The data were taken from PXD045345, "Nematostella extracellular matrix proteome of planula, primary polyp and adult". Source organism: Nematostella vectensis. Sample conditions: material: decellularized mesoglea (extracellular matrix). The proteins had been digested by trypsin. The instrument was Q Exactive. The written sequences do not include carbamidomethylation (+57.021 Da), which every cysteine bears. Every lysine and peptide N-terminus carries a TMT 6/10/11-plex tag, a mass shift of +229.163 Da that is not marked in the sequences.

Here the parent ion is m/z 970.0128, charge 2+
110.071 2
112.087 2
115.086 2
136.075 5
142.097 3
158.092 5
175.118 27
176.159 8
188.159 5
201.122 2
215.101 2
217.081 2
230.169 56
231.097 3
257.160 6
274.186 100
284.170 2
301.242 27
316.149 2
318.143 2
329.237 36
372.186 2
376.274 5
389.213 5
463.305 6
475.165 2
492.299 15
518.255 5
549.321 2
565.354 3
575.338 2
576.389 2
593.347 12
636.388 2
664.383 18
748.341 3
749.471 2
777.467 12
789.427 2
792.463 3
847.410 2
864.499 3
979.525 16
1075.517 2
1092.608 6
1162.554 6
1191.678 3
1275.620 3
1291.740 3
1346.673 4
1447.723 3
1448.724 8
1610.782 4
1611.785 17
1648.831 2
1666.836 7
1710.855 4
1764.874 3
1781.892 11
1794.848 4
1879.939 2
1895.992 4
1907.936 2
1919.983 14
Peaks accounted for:
R-NH3 immonium	112.087
Y immonium	136.075
y1-NH3	158.092
y1	175.118
IS internal	201.122
DV internal	215.101
tag ion	230.169
TE internal	231.097
y2-NH3	257.160
y2	274.186
a1	301.242
ISD internal	316.149
b1	329.237
y3-NH3	372.186
y3	389.213
TEED internal	475.165
b2	492.299
y4	518.255
a3	565.354
b3-H2O	575.338
b3	593.347
a4	636.388
b4	664.383
y6	748.341
a5	749.471
b5	777.467
y7	847.410
b6	864.499
b7	979.525
y9	1075.517
b8	1092.608
y10	1162.554
b9	1191.678
y12	1346.673
y13	1447.723
y14	1610.782
Possible peptides:
- VYTAISDLVTEEDVR, confident, 99%
Modified residues: only the fixed ones | Elemental formula: C82[13C]4H140N19[15N]O30 | Calculated mass: 1938.0149 Da | Precursor error: -2.0 ppm | Matched intensity: 76% | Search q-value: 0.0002 | Protein match: Tetratricopeptide repeat protein 29 (NEMVEDRAFT_v1g61117, A7RN65) | Location: 178-192 | Organism: Nematostella vectensis | Stretches of unproven order: T10-E11